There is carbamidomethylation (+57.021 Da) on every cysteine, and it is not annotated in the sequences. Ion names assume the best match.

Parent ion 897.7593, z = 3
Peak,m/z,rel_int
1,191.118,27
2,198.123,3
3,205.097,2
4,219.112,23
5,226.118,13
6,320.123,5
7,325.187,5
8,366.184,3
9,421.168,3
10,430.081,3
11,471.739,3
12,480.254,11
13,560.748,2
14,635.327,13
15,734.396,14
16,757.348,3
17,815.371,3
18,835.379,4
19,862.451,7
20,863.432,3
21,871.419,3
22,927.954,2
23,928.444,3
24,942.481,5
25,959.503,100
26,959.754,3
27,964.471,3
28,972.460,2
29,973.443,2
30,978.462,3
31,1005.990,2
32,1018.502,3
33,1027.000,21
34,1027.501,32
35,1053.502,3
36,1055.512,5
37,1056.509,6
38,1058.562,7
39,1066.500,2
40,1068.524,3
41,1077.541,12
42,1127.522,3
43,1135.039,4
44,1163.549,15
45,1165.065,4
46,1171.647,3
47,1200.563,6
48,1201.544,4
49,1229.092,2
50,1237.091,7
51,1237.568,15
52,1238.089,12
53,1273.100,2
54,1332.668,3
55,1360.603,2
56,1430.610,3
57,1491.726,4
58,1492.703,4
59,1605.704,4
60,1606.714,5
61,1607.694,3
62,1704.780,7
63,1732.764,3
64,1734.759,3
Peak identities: 191.12 a2, 198.12 internal-PQ-CO, 205.10 internal-FG, 219.11 b2, 226.12 internal-PQ, 320.12 internal-FGD, 325.19 internal-VPQ, 366.18 b3, 471.74 y8-NH3++, 480.25 y8++, 635.33 y5, 734.40 y6, 862.45 y7, 871.42 y14++, 927.95 y15++, 942.48 y8-NH3, 959.50 y8, 978.46 y16++, 1018.50 y17-NH3++, 1027.00 y17++, 1027.50 y17++ M+1, 1058.56 y9, 1068.52 y18-H2O++, 1077.54 y18++, 1135.04 y19++, 1163.55 y20++, 1171.65 y10, 1200.56 b11, 1237.09 y21++, 1360.60 b12, 1491.73 y12, 1704.78 a15, 1732.76 b15
Putative IDs:
1) FAFGDTPTLIDCCLVPQVFNAQR + a sodium ion in place of a proton (+21.982 Da) (site open), 0.90
Protein's organism: Cupriavidus metallidurans

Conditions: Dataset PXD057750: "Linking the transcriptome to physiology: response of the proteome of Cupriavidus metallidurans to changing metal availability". The sample derives from Cupriavidus metallidurans CH34. Cupriavidus metallidurans CH34 and its plasmid-free derivative AE104 were challenged with a toxic metal mix or starved of metals with EDTA and compared with untreated controls. Label-free bottom-up proteomics measured the proteome changes after 3 hours (1.5 cell duplications), in soluble and membrane fractions. Conditions of this sample: medium: Tris-buffered mineral salt medium with sodium gluconate. Cleaved with trypsin. Spectra were recorded on Orbitrap Exploris 480 using HCD fragmentation.